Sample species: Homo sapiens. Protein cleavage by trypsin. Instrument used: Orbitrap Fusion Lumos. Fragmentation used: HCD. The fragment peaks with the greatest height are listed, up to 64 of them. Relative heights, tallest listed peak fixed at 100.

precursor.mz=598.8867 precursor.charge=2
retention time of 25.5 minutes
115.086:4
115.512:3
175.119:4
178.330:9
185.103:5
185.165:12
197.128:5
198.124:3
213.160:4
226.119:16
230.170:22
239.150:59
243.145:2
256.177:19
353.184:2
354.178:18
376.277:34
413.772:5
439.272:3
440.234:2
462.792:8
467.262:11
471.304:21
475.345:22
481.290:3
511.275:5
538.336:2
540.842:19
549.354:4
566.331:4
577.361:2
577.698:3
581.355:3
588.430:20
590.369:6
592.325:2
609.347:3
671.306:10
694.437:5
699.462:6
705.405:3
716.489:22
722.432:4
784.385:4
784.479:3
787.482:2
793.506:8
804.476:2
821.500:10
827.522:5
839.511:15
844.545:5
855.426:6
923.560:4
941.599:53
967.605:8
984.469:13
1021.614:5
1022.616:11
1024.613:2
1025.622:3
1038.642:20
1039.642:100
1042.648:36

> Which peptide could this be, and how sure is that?
VRPQQLVK[TMT6plex]
Match probability: 99%
Other candidates: none

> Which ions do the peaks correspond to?
b2-NH3	239.150
y6	941.599
y1	376.277
y4	716.489
y2	475.345
cleaved tag	230.170
y6++	471.304
y3	588.430
y7-NH3++	540.842
b2	256.177
int PQQ	354.178
int PQ	226.119
int LV-CO	185.165
int PQQL	467.262
b7	821.500
y6-NH3++	462.792
a7	793.506
y4-NH3	699.462
y5-NH3	827.522
y5	844.545
a6	694.437
int LV	213.160
y7++	549.354
int PQQLV	566.331
b6	722.432
b6-NH3	705.405
int PQ-CO	198.124
b5	609.347
b4	481.290
a5	581.355
b5-NH3	592.325
b7-NH3	804.476

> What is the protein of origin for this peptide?
Inter-alpha-trypsin inhibitor heavy chain H4 (ITIH4, Q14624), residues 163 to 170 (not unique: other genes encoding it, 1).

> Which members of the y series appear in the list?
y1, y2, y3, y4, y5, y6 and y7.

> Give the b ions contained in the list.
b2, b4, b5, b6 and b7.

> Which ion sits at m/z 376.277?
m/z 376.277, ion y1, the last residue (K), charge 1+.